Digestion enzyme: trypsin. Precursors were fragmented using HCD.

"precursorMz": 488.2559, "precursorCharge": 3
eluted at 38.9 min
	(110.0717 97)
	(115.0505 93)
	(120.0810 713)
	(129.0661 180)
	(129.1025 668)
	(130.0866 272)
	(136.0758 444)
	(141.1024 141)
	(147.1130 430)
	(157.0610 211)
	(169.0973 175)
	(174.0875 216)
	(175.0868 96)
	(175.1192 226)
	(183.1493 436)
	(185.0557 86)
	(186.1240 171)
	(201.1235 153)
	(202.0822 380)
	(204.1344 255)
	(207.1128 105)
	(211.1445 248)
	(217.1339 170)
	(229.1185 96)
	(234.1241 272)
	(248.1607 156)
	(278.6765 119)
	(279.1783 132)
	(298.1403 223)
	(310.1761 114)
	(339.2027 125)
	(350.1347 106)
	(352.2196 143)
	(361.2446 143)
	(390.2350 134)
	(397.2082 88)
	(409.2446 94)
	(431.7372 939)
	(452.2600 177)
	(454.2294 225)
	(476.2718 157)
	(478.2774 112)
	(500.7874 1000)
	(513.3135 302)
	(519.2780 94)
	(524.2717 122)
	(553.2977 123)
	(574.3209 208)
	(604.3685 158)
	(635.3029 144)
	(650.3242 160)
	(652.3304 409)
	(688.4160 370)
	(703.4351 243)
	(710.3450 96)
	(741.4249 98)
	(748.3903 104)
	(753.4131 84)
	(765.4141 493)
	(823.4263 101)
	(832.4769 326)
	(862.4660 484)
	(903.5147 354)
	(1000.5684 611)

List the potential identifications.
NSNFPAEVKDLTK [0.99]

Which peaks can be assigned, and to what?
F immonium at 120.0810, y1-H2O at 129.1025, y1-NH3 at 130.0866, y1 at 147.1130, a2 at 174.0875, b2-NH3 at 185.0557, b2 at 202.0822, y2 at 248.1607, PAE internal at 298.1403, y6^2 at 352.2196, y3 at 361.2446, PAEV internal at 397.2082, y8^2 at 452.2600, y4 at 476.2718, y9^2 at 500.7874, y10^2 at 574.3209, y5 at 604.3685, y6 at 703.4351, y7 at 832.4769, y8 at 903.5147, y9 at 1000.5684

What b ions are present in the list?
b2.

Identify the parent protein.
Dedicator of cytokinesis protein 10 (DOCK10, Q96BY6, Homo sapiens), residues 1647 to 1659.